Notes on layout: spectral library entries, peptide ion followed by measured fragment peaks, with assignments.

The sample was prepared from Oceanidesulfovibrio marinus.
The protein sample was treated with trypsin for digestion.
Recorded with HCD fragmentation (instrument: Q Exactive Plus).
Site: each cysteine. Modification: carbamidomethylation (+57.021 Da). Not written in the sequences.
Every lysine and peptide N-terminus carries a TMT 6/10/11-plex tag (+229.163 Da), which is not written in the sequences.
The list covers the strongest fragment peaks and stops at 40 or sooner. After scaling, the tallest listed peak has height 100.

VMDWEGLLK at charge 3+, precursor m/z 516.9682
102.055 22 immonium E
104.053 3 immonium M
110.071 3
120.081 8
143.118 15 int(GL-CO)
159.091 27 immonium W
171.112 7 int(GL)
187.086 4
199.180 4
221.083 4
225.042 5
230.170 20 whole tag
239.092 7
245.183 8 y2^2
248.180 39
301.140 34
301.242 4 a1
329.238 9 b1
343.254 7
367.198 6
372.190 4
375.272 3
376.275 100 y1
381.197 4
460.278 8 b2
488.355 3
489.359 90 y2
491.300 4
523.345 5
530.350 3
575.305 54 b3
602.443 8 y3
604.389 3
659.465 29 y4
733.384 5
761.380 30 b4
789.402 3
890.427 10 b5
947.449 38 b6
1060.533 5 b7
Probability correct: 99%

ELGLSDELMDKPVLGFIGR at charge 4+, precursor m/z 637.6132
102.055 21 immonium E
107.967 17
110.071 29
120.081 98 immonium F
136.075 42
159.091 80
169.133 24
175.118 26 y1
197.128 20
230.169 87 whole tag
248.180 80
269.149 30
301.667 33
317.148 16
345.143 23
376.275 100
382.233 26
391.769 45
392.272 62
473.292 18
505.317 18
529.317 25 b3
549.314 31 y5
593.774 21
604.330 29 int(MDK)
606.364 17
608.390 27 y9^2
629.768 47
632.584 30
642.400 25 b4
662.396 27 y6
665.908 36 y10^2
731.424 44 y11^2
815.483 17
844.460 23 b6
845.455 28 b11^2
858.519 46 y8
973.507 56 b7
1086.598 17
1087.612 21
Probability correct: 99%

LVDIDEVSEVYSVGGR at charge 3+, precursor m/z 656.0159
102.055 26 immonium E
120.081 91
133.061 73
136.076 16 immonium Y
159.076 13
173.056 36
185.092 26
190.082 45
205.097 12
217.082 20
230.170 14 whole tag
245.077 20
289.161 16 y3
291.129 31
376.275 21
387.761 24
414.291 26
415.770 13
416.271 33
475.261 27 y5
527.375 57
551.830 22
557.348 29 b3
626.443 91
627.446 100
638.325 56 y6
670.433 17 b4
737.393 24 y7
773.512 22
774.515 43
785.460 37 b5
830.532 21
831.536 50
866.435 12 y8
900.558 15
914.502 57 b6
917.567 13
918.567 31
953.468 33 y9
1001.605 21
Probability correct: 99%

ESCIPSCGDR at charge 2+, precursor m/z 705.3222
112.087 6 immonium R-NH3
158.092 6 y1-NH3
175.119 70 y1
176.325 6
176.335 5
230.170 31 whole tag
248.180 8
273.119 4 y2-NH3
330.139 4 y3-NH3
331.217 8 a1
359.212 25 b1
376.276 13
384.186 4
446.244 6 b2
447.313 7
490.171 5 y4-NH3
517.171 7 int(PSCGD)
576.353 5
606.274 24 b3
641.316 7
651.329 5
659.815 8
663.388 11
672.872 100
674.256 7 y6-NH3
691.282 23 y6
691.362 11 a4
696.313 19 precursor-H2O^2
719.359 34 b4
832.471 5
877.483 4
964.393 5 y8
995.533 4
1051.428 16 y9
1180.469 6
1188.613 4
1235.521 17 b9
1251.500 14
1252.505 23
1255.519 11
Probability correct: 99%